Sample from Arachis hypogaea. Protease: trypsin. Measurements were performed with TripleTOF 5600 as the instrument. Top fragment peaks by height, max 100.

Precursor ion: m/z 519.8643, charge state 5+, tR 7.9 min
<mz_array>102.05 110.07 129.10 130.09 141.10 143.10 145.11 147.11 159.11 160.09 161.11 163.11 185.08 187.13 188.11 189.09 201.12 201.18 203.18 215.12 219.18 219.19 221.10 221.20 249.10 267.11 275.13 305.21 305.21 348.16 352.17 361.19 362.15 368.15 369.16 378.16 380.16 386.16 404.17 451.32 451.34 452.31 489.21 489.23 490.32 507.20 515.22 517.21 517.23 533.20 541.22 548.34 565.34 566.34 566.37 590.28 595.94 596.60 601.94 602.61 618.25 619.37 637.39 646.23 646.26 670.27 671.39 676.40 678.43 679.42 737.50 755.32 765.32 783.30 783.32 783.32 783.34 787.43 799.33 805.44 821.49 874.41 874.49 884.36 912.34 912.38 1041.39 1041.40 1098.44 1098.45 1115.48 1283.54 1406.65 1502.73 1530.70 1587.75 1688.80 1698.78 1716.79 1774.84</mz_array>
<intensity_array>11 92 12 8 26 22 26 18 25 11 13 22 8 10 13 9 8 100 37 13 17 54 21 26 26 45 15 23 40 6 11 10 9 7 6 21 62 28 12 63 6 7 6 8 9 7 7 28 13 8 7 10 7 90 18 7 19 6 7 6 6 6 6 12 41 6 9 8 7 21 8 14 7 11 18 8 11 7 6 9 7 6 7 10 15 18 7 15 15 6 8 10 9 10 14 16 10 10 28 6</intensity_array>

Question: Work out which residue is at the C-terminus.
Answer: Lysine [K].

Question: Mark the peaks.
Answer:
451.32 → y1
566.34 → y2
679.42 → y3
380.16 → b3
517.21 → b4
646.26 → b5
783.32 → b6
1041.40 → b8
1098.44 → b9
1530.70 → b10
1587.75 → b11
1716.79 → b12
601.94 → b13(3+)
548.34 → y2-H2O
362.15 → b3-H2O
765.32 → b6-H2O
1698.78 → b12-H2O
352.17 → a3
755.32 → a6
1502.73 → a10
1688.80 → a12
386.16 → internal-EHH-H2O
404.17 → internal-EHH
619.37 → internal-EGK(itraq8)
676.40 → internal-EGK(itraq8)G
102.05 → E immonium
110.07 → H immonium
305.21 → cleaved tag

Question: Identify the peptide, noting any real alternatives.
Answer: (ac)-AEHHEHEEGK(itraq8)GESLLDK(itraq8)
Chance of being right: 99%

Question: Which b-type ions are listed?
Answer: b3, b4, b5, b6, b8, b9, b10, b11, b12 and b13.

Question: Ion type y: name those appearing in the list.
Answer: y1, y2 and y3.

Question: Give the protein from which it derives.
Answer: Reticulon-like protein (Ahy_A03g012736, A0A445DU07), residues 2 to 18 (other genes whose proteins hold it: 1).

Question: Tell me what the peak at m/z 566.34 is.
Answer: The peak at m/z 566.34 is the ion y2, which here means the last 2 residues (DK), charge 1+.